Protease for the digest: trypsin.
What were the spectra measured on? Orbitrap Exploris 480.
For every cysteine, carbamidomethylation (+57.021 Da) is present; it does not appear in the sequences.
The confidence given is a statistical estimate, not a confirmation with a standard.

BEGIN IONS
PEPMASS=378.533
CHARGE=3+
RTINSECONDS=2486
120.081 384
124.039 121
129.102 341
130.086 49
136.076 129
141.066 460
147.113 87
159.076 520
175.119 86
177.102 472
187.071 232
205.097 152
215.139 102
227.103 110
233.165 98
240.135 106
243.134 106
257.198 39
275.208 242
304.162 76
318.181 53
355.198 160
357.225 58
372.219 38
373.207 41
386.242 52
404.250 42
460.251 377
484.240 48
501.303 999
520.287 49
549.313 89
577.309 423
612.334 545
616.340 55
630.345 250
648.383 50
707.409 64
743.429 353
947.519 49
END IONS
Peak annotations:
147.113	y1+ +K
275.208	y2+ +K
404.250	y3+ +E
501.303	y4+ +P
630.345	y5+ +E
743.429	y6+ +I
372.219	y6++
947.519	y8+ +GF
187.071	b2+ +GE
129.102	y1-H2O+
130.086	y1-NH3+
257.198	y2-H2O+
386.242	y3-H2O+
612.334	y5-H2O+
159.076	a2+
177.102	internal GF-CO
205.097	internal GF
215.139	internal IE-CO
227.103	internal EP
243.134	internal IE
318.181	internal GFI
355.198	internal PEK
484.240	internal EPEK
120.081	Imm-F
Proposed sequence: GEGFIEPEKK
P(correct): 99%
Lower-ranked matches: n/a
Modified residues: none
Formula: C51H80N12O17
Bonds covered: 7 of 9
Residues the ladder does not order: G1-E2, G3-F4